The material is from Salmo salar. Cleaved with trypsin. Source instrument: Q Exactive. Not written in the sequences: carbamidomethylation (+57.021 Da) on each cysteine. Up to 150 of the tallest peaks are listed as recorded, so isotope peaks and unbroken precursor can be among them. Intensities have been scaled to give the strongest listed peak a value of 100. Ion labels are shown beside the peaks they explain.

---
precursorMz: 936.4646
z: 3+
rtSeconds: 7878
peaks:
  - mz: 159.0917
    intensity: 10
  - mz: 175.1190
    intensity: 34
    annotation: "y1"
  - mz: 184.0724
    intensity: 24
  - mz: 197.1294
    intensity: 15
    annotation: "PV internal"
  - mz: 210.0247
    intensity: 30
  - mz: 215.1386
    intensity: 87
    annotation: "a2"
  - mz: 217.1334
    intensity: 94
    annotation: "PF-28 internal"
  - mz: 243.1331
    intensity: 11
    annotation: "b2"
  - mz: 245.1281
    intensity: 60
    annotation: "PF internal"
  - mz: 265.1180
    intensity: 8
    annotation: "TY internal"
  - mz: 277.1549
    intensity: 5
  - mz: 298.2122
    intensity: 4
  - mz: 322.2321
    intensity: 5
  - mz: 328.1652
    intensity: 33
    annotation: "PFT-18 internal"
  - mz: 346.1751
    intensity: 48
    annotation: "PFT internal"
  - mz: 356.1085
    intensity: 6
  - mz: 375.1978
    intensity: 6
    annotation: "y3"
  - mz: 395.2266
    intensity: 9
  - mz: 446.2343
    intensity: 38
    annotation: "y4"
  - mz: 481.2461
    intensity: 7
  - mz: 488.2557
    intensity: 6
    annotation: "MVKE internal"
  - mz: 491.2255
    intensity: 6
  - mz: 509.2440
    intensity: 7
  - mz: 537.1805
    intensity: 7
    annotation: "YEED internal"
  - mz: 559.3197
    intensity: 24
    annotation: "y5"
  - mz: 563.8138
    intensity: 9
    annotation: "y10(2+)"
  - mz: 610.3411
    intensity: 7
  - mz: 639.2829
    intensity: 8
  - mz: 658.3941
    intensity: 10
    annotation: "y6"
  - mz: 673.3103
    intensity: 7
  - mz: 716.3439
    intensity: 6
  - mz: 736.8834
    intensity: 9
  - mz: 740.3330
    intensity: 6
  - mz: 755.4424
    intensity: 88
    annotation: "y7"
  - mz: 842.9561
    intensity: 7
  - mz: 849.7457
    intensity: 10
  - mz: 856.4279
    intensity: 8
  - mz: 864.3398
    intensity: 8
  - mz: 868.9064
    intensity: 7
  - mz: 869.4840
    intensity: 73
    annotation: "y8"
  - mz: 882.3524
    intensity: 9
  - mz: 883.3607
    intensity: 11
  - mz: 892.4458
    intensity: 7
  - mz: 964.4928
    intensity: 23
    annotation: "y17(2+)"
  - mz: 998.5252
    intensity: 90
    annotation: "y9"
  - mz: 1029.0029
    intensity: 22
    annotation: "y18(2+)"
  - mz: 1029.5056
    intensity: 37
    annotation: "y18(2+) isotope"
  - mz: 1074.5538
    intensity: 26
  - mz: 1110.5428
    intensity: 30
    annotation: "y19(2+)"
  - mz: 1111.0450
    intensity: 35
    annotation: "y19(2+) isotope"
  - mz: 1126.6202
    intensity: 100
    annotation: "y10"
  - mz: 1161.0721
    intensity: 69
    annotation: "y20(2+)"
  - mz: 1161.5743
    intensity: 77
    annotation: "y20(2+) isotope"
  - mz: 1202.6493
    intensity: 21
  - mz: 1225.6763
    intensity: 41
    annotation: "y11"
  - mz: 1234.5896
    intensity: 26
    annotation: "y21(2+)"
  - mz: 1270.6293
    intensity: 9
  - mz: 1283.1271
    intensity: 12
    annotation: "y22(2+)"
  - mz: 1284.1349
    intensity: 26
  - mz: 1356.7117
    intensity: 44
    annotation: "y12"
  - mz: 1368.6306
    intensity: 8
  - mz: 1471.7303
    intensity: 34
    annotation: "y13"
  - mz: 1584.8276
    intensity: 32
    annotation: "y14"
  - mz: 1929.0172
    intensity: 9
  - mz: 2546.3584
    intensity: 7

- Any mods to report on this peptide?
  No reportable modification.

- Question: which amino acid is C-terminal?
  Arginine, symbol R.

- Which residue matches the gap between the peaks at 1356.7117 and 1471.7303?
  The step is 115.0186; aspartate (D) has residue mass 115.0269 and matches it.

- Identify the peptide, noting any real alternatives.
  EIPFTYEEDVLDMVKENPVIAEAR
Conf.: 99%

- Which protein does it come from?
  coagulation factor Xa (f10, A0A1S3MXE9), residues 209 to 232.

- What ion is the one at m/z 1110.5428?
  m/z 1110.5428, ion y19(2+), the last 19 residues (YEEDVLDMVKENPVIAEAR), charge 2+.

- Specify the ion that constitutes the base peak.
  The ion observed at m/z 1126.6202 is y10. It represents the last 10 residues (KENPVIAEAR), charge 1+.

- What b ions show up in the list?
  b2.